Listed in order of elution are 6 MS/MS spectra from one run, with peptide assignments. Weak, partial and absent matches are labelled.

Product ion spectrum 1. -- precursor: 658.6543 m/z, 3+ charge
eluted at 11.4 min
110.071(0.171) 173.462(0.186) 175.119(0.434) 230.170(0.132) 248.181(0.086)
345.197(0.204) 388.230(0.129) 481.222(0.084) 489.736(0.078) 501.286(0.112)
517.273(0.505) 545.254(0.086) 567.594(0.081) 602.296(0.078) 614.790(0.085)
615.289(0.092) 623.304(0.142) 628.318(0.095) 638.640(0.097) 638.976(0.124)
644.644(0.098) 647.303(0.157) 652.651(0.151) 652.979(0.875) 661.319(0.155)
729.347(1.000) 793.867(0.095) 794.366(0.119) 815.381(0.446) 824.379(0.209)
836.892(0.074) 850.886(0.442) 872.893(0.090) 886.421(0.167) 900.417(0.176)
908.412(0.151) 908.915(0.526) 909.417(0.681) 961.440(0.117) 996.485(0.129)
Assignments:
110.071 → immonium H
175.119 → y1
230.170 → tag ion
345.197 → b1
388.230 → y3
481.222 → b6²⁺
501.286 → b3
517.273 → y4
545.254 → b7²⁺
614.790 → b8-NH3²⁺
615.289 → b8-NH3²⁺ isotope
623.304 → b8²⁺
652.651 → p-H2O³⁺
652.979 → p-NH3³⁺
661.319 → b4
729.347 → y6
793.867 → b11²⁺
794.366 → b11²⁺ isotope
815.381 → y13²⁺
824.379 → b5
850.886 → b12²⁺
900.417 → b13²⁺
961.440 → b6
996.485 → y8-NH3
Leading candidate: (+229.16)-N(+0.98)GVC(+57.02)YHQRPDENVR [high, 99%]
PTMs: a TMT 6/10/11-plex tag on the N-terminus, deamidation on N1 and carbamidomethylation on C4; Elemental formula: C79[13C]4H129N26[15N]O27S; Protein's organism: Homo sapiens; Residues whose order the peaks leave open: G2-V3, P9-D10

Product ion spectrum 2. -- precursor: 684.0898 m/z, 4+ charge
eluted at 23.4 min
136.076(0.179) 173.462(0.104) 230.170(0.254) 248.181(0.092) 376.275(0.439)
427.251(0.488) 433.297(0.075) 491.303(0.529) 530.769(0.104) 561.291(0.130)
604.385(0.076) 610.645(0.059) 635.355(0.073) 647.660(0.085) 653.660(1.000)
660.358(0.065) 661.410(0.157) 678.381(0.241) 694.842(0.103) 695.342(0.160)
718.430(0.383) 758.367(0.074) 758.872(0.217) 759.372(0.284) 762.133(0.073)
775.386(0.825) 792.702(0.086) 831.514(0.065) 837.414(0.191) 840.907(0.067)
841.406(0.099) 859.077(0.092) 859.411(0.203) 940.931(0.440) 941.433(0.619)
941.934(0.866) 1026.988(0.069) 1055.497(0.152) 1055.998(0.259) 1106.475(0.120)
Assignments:
136.076 → immonium Y
230.170 → tag ion
376.275 → y1
491.303 → y2
530.769 → b7²⁺
561.291 → b3
604.385 → y3
610.645 → y14³⁺
653.660 → y15³⁺
660.358 → b4
661.410 → y4
718.430 → y5
758.367 → b11²⁺
775.386 → b5
831.514 → y6
837.414 → y13²⁺
Leading candidate: (+229.16)-AMEVDERPTEQYSDIGGLDK(+229.16) and a sodium ion in place of a proton (+21.982 Da), position not fixed by the fragments [fairly high, 90%]
Protein's organism: Homo sapiens

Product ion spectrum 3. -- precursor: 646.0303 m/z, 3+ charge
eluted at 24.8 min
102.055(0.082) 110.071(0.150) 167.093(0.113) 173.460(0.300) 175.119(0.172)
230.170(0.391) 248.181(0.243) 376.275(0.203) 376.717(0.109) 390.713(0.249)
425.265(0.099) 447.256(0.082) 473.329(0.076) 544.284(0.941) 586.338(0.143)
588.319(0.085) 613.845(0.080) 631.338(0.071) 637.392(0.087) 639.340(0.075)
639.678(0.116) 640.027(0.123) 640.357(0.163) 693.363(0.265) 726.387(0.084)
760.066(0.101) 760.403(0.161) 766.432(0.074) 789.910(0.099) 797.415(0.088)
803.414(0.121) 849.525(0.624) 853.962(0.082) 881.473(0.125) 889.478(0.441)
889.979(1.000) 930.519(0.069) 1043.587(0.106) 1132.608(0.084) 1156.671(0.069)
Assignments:
102.055 → immonium E
230.170 → tag ion
376.275 → y1
425.265 → b3²⁺
544.284 → y7²⁺
637.392 → y3
640.027 → p-H2O³⁺
640.357 → p-NH3³⁺
766.432 → y4
849.525 → b3
Leading candidate: (+229.16)-FK(+229.16)DLGEENFK(+229.16), carrying a sodium ion in place of a proton (+21.982 Da) at an undetermined site [very low, 35%]

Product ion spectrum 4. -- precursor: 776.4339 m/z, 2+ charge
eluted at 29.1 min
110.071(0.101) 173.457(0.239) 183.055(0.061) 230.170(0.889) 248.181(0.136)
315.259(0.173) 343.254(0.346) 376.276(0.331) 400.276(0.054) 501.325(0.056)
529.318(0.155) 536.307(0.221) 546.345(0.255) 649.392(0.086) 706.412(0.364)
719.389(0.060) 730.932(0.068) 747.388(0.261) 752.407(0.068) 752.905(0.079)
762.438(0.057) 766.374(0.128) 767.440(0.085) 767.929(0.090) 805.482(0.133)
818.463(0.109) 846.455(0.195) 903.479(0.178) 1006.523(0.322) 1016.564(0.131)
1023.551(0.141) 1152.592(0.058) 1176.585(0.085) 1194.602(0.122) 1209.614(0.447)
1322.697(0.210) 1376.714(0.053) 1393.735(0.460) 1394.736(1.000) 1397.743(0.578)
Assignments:
230.170 → tag ion
315.259 → a1
343.254 → b1
376.276 → y1
400.276 → b2
501.325 → a3
529.318 → b3
536.307 → y2
649.392 → y3
706.412 → y4
719.389 → a4
747.388 → b4
805.482 → y5
818.463 → a5
846.455 → b5
903.479 → b6
1006.523 → y6-NH3
1016.564 → b7
1023.551 → y6
1152.592 → y7
1176.585 → b8
1209.614 → y8
Leading candidate: (+229.16)-LGEW(+31.99)VGLC(+57.02)K(+229.16) [fairly high, 90%]
PTMs: a TMT 6/10/11-plex tag on the N-terminus, dioxidation on W4, carbamidomethylation on C8 and a TMT 6/10/11-plex tag on K9; Elemental formula: C64[13C]8H116N14[15N]2O19S; Protein's organism: Homo sapiens; Residues whose order the peaks leave open: none

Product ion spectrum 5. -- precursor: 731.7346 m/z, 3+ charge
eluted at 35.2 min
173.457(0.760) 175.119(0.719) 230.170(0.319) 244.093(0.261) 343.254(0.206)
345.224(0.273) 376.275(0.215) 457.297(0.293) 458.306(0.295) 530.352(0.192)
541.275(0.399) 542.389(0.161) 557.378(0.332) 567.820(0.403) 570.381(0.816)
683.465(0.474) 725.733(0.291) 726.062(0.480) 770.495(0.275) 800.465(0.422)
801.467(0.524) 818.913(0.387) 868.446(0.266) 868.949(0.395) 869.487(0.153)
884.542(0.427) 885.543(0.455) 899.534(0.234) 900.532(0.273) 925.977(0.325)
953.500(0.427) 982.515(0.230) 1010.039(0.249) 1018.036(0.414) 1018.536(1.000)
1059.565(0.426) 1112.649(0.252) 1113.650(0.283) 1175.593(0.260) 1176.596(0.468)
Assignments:
175.119 → y1
230.170 → tag ion
244.093 → int NE
343.254 → b1
345.224 → y3
457.297 → b2
458.306 → y4
542.389 → a3
557.378 → y5
570.381 → b3
683.465 → b4
725.733 → p-H2O³⁺
726.062 → p-NH3³⁺
770.495 → b5
800.465 → y7
868.949 → y15²⁺
884.542 → b6
885.543 → b6 isotope
899.534 → y8
925.977 → y16²⁺
1059.565 → y9
Leading candidate: (+229.16)-LNIISNLDC(+57.02)VNEVIGIR plus a sodium ion in place of a proton (+21.982 Da), site not determined [fairly high, 90%]

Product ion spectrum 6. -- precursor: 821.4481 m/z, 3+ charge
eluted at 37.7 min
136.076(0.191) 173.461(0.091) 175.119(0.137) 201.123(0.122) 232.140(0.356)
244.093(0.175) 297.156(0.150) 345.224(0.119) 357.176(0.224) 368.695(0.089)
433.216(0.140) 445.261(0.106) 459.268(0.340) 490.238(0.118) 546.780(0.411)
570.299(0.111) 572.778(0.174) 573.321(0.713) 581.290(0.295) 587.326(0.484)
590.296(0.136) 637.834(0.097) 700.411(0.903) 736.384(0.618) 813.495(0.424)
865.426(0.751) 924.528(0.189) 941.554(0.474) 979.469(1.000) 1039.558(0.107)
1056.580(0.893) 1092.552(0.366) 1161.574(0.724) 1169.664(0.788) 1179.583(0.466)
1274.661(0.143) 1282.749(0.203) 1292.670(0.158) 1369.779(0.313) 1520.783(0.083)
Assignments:
136.076 → immonium Y
175.119 → y1
201.123 → int LS
232.140 → y2
244.093 → int EN
345.224 → y3
357.176 → int ENL
445.261 → b2
459.268 → y4
570.299 → y5-NH3
573.321 → b3
587.326 → y5
700.411 → y6
736.384 → b4
813.495 → y7
865.426 → b5
924.528 → y8-NH3
941.554 → y8
979.469 → b6
1039.558 → y9-NH3
1056.580 → y9
1092.552 → b7
1161.574 → b8-H2O
1169.664 → y10
1179.583 → b8
1274.661 → b9-H2O
1282.749 → y11
1292.670 → b9
1369.779 → y12
1520.783 → b11
Leading candidate: (+229.16)-NTQYENLSILDQILQNIGR as its M+1 isotope [high, 99%]
PTMs: a TMT 6/10/11-plex tag on the N-terminus; Elemental formula: C104[13C]4H178N29[15N]O35; Protein's organism: Homo sapiens; Residues whose order the peaks leave open: N1-T2

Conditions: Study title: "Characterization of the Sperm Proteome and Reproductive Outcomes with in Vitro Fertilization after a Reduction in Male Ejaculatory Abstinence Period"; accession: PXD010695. Biological source: Homo sapiens. Experimental condition: material: sperm from semen; clinical group: normal. Digestion of the proteins employed trypsin. Acquired on Orbitrap Fusion with HCD.